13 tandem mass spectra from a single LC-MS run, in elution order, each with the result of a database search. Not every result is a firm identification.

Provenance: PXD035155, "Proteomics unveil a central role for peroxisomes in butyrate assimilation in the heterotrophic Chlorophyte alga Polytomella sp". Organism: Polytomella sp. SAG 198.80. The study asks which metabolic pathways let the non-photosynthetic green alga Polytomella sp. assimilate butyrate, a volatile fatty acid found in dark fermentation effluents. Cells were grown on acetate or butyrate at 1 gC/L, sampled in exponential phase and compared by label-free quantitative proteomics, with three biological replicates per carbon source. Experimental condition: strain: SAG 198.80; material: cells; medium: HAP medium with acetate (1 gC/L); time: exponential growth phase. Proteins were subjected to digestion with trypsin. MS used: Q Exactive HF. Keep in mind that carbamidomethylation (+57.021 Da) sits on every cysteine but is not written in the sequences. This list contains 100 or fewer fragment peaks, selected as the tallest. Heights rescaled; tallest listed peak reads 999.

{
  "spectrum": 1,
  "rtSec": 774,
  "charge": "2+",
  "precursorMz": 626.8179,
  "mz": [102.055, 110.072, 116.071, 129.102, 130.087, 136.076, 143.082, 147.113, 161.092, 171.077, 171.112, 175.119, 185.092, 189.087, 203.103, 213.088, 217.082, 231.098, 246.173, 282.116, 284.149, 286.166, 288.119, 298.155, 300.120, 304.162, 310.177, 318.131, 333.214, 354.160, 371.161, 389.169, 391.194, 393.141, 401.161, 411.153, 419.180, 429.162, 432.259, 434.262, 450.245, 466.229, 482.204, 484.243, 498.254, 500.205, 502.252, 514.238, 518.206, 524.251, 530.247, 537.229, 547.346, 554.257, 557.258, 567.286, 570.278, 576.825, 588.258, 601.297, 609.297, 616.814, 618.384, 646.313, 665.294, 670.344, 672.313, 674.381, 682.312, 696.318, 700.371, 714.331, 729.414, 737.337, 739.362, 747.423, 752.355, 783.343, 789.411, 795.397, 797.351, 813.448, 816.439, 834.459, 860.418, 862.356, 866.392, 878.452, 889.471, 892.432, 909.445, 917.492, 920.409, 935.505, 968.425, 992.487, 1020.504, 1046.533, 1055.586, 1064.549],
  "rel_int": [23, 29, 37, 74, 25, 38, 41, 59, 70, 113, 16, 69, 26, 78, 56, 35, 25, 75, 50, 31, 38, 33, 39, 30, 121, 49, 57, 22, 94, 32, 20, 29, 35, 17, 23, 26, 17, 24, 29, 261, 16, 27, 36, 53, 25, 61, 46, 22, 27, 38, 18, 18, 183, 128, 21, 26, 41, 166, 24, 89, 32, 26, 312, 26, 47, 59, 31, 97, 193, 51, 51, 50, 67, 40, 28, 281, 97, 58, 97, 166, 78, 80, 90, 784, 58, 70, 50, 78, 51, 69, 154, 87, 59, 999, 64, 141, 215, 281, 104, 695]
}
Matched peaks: none made
Best hit: unidentified

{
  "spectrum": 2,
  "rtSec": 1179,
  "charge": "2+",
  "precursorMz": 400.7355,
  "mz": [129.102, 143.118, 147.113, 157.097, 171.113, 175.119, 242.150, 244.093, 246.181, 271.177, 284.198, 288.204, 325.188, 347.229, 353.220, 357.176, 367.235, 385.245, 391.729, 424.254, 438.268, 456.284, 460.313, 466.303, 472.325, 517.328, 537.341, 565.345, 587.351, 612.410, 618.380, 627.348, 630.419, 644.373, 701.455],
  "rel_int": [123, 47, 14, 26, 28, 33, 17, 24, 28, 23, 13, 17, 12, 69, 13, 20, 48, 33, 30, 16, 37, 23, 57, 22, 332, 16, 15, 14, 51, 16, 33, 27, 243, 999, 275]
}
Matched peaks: a2 129.102, b2 157.097, y1 175.119, internal GDA 244.093, y2-NH3 271.177, y2 288.204, internal GDAL 357.176, precursor-H2O(2+) 391.729, y4 472.325, y5 587.351, y6-NH3 627.348, y6 644.373
Best hit: GVGDALLR
Posterior probability: 90%
Error: +1.6 ppm
Matched intensity: 61%
Another precursor seems to contribute: VAGILTVK (2+), giving y1 147.113, b2 171.113, y2 246.181, y3 347.229, y4 460.313, y6 630.419, y7 701.455

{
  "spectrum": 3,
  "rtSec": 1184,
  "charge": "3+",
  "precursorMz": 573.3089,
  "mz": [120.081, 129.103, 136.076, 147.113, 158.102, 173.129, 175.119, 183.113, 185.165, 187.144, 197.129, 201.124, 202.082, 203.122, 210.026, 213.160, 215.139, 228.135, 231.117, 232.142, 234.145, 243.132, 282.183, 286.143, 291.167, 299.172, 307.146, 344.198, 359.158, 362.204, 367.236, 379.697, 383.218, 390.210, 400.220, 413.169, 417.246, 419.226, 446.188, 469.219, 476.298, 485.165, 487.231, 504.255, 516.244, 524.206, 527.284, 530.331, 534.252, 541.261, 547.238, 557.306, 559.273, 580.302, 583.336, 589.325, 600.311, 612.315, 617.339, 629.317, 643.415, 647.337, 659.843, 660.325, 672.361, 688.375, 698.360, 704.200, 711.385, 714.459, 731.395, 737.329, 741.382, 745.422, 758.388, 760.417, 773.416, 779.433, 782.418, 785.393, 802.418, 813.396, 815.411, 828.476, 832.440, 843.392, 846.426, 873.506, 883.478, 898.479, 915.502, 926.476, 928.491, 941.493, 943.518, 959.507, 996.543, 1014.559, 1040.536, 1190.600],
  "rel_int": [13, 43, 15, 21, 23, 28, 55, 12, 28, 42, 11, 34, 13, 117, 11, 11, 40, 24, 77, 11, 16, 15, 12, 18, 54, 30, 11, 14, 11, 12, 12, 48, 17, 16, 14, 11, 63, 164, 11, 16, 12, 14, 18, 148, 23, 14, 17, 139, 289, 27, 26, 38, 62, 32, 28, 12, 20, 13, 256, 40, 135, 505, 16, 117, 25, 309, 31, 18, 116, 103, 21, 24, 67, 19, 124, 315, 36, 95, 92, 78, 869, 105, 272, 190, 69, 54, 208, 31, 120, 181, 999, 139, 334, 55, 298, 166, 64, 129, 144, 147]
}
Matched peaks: none made
Best hit: no peptide assigned

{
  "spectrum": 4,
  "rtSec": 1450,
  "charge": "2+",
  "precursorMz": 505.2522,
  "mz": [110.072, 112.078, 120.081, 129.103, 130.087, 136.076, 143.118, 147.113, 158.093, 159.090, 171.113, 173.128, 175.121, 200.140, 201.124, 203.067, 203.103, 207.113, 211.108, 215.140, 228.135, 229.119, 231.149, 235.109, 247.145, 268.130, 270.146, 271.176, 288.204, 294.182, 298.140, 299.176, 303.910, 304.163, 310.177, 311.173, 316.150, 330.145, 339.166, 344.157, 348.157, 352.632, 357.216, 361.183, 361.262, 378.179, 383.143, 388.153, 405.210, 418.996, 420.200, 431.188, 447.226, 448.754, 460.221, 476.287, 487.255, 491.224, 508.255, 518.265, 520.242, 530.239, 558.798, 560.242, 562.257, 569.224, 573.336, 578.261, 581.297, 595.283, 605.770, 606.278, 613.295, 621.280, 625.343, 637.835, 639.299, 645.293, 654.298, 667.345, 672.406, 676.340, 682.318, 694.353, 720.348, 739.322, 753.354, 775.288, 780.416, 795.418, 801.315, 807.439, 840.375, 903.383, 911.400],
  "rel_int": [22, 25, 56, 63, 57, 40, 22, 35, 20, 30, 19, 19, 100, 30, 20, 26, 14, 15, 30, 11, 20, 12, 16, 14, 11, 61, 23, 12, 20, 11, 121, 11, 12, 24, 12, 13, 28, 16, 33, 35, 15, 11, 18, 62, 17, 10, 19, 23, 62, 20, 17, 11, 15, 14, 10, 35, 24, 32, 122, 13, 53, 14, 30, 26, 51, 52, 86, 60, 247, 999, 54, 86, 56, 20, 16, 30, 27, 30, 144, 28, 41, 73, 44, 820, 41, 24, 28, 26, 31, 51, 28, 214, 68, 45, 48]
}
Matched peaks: y1-NH3 158.093, y1 175.121, y2 304.163, y3 405.210, b4 518.265
Best hit: KIEM(+15.99)STER
Posterior probability: 40%

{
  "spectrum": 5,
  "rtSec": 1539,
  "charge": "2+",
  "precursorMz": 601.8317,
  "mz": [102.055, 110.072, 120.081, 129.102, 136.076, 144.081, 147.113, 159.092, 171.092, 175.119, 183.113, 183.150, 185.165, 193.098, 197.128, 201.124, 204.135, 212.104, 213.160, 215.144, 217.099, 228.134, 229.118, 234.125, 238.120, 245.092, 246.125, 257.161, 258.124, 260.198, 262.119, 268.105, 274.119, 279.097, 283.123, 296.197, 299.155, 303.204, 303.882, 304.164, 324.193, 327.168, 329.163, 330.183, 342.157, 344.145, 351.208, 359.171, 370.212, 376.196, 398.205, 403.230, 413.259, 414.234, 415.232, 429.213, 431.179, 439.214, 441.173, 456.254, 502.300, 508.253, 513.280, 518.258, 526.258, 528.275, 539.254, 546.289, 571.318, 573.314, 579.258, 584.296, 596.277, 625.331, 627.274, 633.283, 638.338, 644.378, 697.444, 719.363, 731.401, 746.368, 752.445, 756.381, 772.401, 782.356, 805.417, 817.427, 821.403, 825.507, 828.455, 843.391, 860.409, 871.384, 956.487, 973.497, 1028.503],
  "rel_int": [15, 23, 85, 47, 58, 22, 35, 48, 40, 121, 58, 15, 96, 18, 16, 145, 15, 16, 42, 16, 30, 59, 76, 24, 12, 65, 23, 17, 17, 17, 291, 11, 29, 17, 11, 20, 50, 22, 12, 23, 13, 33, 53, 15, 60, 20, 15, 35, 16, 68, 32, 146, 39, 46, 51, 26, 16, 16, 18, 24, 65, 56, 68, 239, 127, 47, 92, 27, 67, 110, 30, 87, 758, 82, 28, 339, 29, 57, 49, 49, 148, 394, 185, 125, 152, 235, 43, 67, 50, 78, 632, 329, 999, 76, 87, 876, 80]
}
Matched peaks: Imm-F 120.081, y1-H2O 129.102, y1 147.113, y2 204.135, a2 234.125, b2-NH3 245.092, b2 262.119, y3 303.204, y4-NH3 414.234, y5 502.300, y7 644.378, y8 731.401, b8 772.401, y9 828.455
Best hit: FNLPSAAAQVGK
Posterior probability: 99%
Error: +2.8 ppm
Matched intensity: 18%
Another precursor seems to contribute: EVINLDDVER (2+), giving y1 175.119, b2 229.118, y2 304.164, y3 403.230, y4 518.258, y5 633.283, y6 746.368, y7 860.409, y8 973.497

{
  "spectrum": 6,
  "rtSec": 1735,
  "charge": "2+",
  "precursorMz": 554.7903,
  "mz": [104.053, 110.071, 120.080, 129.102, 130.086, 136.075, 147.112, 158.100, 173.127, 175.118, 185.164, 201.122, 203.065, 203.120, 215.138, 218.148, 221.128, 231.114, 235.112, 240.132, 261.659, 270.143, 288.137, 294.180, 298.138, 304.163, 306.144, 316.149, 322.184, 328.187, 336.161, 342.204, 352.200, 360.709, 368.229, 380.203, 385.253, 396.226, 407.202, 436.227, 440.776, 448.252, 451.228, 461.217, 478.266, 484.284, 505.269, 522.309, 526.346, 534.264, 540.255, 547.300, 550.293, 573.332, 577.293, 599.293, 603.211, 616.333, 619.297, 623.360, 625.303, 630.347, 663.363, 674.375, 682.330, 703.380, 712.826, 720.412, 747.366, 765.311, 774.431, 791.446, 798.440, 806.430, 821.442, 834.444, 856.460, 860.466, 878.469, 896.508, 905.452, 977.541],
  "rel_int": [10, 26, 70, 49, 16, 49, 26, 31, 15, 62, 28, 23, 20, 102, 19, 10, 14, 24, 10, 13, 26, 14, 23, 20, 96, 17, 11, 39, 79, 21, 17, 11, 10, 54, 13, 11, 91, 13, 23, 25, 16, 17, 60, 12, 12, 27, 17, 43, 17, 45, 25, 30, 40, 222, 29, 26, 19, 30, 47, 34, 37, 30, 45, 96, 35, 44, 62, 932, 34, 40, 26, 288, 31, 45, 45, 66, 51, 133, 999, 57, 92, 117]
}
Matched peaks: none made
Best hit: none found

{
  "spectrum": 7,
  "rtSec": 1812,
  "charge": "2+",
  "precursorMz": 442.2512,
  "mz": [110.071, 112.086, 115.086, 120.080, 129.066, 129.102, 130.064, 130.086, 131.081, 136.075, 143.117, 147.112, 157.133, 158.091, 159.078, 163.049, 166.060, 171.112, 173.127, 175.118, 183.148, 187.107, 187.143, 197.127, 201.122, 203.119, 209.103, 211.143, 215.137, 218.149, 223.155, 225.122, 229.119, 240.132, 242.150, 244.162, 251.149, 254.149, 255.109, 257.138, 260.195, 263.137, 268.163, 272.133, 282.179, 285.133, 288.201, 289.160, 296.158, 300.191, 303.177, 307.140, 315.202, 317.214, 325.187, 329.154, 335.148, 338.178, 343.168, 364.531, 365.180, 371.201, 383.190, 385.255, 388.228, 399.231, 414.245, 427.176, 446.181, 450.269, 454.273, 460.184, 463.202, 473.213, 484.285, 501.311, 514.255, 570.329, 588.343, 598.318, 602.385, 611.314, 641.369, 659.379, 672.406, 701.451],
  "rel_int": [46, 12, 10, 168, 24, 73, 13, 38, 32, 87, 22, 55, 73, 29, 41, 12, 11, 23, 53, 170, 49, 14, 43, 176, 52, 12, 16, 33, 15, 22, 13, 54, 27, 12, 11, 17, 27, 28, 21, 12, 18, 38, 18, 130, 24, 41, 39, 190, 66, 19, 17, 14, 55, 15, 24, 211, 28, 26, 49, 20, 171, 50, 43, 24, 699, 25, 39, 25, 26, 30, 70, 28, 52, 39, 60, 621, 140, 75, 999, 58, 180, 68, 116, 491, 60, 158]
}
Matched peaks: none made
Best hit: unassigned

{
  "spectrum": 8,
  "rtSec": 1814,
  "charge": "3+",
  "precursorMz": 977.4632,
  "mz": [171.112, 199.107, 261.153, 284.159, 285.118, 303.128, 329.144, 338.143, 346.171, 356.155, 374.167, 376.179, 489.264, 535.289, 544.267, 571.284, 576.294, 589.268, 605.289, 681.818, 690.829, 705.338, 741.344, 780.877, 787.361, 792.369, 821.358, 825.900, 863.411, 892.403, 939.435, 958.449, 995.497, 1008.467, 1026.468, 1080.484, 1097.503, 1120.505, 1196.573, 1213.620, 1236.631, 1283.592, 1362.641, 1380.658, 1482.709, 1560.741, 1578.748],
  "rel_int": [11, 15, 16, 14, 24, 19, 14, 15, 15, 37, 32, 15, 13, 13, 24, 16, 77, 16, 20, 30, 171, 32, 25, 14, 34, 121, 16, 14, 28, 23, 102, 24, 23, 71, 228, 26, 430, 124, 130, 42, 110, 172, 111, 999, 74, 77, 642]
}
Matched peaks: none made
Best hit: no confident match

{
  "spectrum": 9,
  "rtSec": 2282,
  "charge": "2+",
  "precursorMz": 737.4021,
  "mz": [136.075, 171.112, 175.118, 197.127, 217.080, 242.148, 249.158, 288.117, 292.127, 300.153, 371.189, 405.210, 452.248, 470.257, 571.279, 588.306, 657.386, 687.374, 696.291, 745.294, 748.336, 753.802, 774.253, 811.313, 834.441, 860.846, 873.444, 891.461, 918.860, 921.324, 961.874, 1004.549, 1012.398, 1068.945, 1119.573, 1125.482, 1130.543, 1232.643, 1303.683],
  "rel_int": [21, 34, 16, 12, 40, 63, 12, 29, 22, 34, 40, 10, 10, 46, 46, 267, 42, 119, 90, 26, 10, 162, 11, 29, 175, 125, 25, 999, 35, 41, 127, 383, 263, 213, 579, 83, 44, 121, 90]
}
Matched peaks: b2 171.112, y1 175.118, internal VP 197.127, b3 242.148, internal ALD 300.153, internal AALD 371.189, b5-H2O 452.248, b5 470.257, y6-NH3 571.279, y6 588.306, y7 687.374, y8 834.441, y9-H2O 873.444, y9 891.461, y10 1004.549, y11 1119.573, y13 1303.683
Best hit: VAALDIGFVPSASAR
Posterior probability: 99%
Error: -6.2 ppm
Matched intensity: 65%

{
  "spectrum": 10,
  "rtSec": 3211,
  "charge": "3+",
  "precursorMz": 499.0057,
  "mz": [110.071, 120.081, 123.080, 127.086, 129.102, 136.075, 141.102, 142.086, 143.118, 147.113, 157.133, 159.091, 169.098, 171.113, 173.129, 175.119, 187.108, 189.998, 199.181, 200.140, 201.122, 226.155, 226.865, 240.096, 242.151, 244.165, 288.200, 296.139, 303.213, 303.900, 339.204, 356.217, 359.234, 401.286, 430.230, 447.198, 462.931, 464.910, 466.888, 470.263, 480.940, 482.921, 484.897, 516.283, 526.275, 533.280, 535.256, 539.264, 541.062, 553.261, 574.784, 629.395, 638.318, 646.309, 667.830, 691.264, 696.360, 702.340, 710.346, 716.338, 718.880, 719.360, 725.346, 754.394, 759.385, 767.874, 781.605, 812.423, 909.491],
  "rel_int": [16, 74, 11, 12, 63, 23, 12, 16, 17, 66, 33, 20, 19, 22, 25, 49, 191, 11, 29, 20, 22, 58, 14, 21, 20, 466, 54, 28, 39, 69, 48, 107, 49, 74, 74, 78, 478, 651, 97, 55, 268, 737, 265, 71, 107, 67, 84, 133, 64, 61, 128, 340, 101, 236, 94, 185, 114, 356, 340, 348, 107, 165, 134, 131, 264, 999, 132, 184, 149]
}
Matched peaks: none made
Best hit: unidentified

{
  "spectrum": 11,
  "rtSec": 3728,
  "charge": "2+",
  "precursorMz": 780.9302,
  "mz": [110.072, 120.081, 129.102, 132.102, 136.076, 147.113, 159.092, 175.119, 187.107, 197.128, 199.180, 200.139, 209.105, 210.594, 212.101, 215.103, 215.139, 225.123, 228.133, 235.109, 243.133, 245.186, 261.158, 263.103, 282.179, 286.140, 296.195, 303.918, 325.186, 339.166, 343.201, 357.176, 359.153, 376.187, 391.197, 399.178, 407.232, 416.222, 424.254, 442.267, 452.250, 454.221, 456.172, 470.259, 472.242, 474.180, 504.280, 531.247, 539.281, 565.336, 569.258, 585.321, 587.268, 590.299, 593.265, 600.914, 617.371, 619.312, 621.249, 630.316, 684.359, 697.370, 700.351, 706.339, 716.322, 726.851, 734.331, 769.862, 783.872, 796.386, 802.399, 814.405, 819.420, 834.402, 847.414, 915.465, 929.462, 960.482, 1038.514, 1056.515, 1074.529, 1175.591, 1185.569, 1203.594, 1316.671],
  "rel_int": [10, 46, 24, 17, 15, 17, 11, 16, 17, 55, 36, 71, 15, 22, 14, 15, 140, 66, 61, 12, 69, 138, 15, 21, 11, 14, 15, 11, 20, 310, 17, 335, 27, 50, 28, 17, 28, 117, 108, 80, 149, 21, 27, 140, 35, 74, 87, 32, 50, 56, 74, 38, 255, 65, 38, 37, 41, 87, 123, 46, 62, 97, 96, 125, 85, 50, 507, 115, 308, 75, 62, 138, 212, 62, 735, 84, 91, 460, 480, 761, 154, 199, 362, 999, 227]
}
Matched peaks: none made
Best hit: no confident match

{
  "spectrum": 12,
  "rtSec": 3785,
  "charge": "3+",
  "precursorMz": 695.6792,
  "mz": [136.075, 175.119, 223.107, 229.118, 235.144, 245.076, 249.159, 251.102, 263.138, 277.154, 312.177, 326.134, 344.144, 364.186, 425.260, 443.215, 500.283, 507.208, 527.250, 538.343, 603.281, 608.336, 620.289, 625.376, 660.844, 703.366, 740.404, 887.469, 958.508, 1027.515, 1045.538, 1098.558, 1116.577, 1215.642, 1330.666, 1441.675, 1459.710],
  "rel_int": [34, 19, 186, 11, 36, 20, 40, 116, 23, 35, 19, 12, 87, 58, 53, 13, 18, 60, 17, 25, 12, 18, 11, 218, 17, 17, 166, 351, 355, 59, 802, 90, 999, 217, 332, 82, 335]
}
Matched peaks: none made
Best hit: unidentified

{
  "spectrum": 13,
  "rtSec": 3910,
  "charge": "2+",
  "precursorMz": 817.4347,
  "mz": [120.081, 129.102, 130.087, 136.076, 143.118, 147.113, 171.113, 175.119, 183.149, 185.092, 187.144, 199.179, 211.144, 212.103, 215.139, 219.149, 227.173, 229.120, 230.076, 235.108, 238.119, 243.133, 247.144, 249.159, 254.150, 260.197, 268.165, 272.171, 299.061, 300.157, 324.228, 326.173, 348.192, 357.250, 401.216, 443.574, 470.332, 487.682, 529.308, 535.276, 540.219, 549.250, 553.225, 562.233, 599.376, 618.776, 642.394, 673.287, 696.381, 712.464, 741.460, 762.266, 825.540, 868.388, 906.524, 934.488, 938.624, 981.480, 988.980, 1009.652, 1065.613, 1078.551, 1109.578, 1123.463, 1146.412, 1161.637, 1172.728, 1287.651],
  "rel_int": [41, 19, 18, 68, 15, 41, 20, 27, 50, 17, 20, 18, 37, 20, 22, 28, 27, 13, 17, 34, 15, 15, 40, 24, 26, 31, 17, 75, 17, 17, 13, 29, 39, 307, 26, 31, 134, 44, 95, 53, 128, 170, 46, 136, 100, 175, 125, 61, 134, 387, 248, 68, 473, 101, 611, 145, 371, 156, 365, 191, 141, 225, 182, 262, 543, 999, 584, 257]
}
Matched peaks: none made
Best hit: no reliable match